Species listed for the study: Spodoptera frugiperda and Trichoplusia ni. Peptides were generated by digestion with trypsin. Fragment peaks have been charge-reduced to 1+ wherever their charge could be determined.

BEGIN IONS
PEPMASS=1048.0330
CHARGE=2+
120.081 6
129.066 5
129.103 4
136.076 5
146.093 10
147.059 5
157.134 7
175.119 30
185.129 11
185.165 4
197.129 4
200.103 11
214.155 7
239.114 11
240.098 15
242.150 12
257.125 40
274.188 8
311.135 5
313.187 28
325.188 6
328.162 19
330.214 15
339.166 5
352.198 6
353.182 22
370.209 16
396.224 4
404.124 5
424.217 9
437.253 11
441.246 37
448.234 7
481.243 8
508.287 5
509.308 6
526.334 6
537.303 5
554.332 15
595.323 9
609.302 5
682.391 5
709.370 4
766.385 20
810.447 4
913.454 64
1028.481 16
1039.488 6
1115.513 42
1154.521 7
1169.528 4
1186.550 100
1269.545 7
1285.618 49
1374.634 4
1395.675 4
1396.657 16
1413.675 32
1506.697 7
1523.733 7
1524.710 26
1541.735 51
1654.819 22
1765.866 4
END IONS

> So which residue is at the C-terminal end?
Arginine, written R.

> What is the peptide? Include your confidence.
LAQQIQQVASDFGNSAYVR
Certainty: almost certain

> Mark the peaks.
{"175.119": "y1", "274.188": "y2", "437.253": "y3", "508.287": "y4", "595.323": "y5", "709.370": "y6", "766.385": "y7", "913.454": "y8", "1028.481": "y9", "1115.513": "y10", "1186.550": "y11", "1285.618": "y12", "1413.675": "y13", "1541.735": "y14", "1654.819": "y15", "185.129": "b2", "313.187": "b3", "441.246": "b4", "554.332": "b5", "682.391": "b6", "810.447": "b7", "1169.528": "y11-NH3", "1395.675": "y13-H2O", "1396.657": "y13-NH3", "1523.733": "y14-H2O", "1524.710": "y14-NH3", "1765.866": "y16-NH3", "424.217": "b4-NH3", "537.303": "b5-NH3", "157.134": "a2", "526.334": "a5", "200.103": "int. AQ", "214.155": "int. QI-CO", "242.150": "int. QI", "257.125": "int. QQ", "328.162": "int. AQQ", "370.209": "int. QQI", "120.081": "imm F", "136.076": "imm Y"}

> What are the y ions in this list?
y1, y2, y3, y4, y5, y6, y7, y8, y9, y10, y11, y12, y13, y14 and y15.